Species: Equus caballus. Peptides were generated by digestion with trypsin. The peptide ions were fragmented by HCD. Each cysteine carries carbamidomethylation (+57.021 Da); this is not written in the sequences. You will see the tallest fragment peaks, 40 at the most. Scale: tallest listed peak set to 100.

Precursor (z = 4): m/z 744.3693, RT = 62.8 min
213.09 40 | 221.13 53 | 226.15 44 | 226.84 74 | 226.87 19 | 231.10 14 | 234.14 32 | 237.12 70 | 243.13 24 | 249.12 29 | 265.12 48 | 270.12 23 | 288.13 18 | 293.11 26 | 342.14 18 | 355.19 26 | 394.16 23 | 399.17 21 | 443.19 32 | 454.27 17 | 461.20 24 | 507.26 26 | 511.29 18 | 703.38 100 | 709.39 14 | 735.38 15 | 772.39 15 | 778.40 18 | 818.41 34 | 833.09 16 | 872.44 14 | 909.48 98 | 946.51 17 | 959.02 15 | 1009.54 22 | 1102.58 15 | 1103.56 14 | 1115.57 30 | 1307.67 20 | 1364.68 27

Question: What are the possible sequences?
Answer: ETFTYEWTVPKEVGPTYKDPVCLSK
Certainty: 99%

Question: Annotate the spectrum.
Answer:
234.14  y2 +SK
507.26  y4 +CL
703.38  y6 +PV
818.41  y7 +D
946.51  y8 +K
1307.67  y11 +PTY
1364.68  y12 +G
909.48  y16++
959.02  y17++ +V
1009.54  y18++ +T
1102.58  y19++ +W
735.38  y19+++
778.40  y20+++ +E
231.10  b2 +ET
213.09  b2-H2O
461.20  b4-H2O
221.13  internal TF-CO
226.15  internal PK
237.12  internal TY-CO
249.12  internal TF
265.12  internal TY
270.12  internal WT-H2O
288.13  internal WT
293.11  internal YE
355.19  internal PKE
394.16  internal TYE
454.27  internal VPKE
511.29  internal PKEVG

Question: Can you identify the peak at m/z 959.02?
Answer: Peak m/z 959.02 -> y17++: the last 17 residues (VPKEVGPTYKDPVCLSK), charge 2+.

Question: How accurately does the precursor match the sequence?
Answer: Expected m/z 744.3690; deviation +0.4 ppm.

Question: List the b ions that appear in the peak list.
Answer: b2.